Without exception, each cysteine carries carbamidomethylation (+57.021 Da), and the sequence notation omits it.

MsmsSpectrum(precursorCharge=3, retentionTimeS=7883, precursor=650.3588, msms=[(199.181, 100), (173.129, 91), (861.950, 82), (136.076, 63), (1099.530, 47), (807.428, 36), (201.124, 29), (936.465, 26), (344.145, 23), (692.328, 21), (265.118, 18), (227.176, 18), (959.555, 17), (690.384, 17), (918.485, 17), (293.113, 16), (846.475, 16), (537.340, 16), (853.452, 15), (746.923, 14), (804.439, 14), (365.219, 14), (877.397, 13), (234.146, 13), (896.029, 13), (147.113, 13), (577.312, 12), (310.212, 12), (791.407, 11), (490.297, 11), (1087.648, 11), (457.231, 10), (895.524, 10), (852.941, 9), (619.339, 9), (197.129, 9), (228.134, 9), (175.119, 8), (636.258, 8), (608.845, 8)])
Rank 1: LIDDLYEKLNIEKQSK - near certain, 99%
Chemical formula: C87H145N21O29 | Calculated mass: 1948.0517 Da | Cleavages seen: 13 of 15 | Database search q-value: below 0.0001 | Measured neutral mass: 1948.055 Da | Order not fixed by the main ion series: N10-I11, K13-Q14
Peak assignments: 147.113 y1 +K | 234.146 y2 +S | 490.297 y4 +KQ | 619.339 y5 +E | 846.475 y7 +NI | 959.555 y8 +L | 1087.648 y9 +K | 608.845 y10^2+ +E | 690.384 y11^2+ +Y | 746.923 y12^2+ +L | 804.439 y13^2+ +D | 861.950 y14^2+ +D | 918.485 y15^2+ +I | 227.176 b2 +LI | 457.231 b4 +DD | 852.941 y14-H2O^2+ | 199.181 a2 | 228.134 int(LN) | 265.118 int(YE-CO) | 293.113 int(YE) | 344.145 int(IDD) | 136.076 Imm-Y

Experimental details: Source organism: Staphylococcus aureus. The sample: material: cytoplasmic proteins; method: label-free nanoLC-MS/MS. Digest: trypsin.